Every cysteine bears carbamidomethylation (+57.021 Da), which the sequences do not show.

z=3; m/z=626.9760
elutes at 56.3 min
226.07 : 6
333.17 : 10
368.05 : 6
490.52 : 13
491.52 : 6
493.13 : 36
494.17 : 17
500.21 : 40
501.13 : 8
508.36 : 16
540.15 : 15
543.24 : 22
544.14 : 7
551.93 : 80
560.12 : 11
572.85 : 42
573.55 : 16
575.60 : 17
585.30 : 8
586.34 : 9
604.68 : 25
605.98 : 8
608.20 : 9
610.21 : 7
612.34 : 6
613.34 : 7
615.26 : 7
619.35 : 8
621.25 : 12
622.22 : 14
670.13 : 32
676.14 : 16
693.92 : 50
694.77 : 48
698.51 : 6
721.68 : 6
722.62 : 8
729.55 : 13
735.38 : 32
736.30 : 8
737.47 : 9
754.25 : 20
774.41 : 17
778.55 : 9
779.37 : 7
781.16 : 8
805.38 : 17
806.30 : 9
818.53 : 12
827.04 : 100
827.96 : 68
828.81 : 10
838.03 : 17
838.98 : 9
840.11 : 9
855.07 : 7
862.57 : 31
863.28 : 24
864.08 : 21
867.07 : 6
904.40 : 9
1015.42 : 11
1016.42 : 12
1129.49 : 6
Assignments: 333.17 is y3, 368.05 is y6^2+, 493.13 is y4, 508.36 is b9^2+, 572.85 is b10^2+, 585.30 is b5, 604.68 is y10^2+, 621.25 is parent-H2O^3+, 622.22 is y5, 693.92 is b12^2+, 735.38 is y6, 736.30 is y6 13C, 1015.42 is b9
Top candidate: KVPFISDDLELECEGK, favoured, 70% or KVPFISDDLEIECEGK, outside chance, 30%
These differ only by I and L, which have the same mass.
Precursor neutral mass: 1877.906 Da

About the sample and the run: The digest was prepared with trypsin. Ions fragmented via CID. Low-resolution MS/MS; allow 0.5 m/z on fragment masses.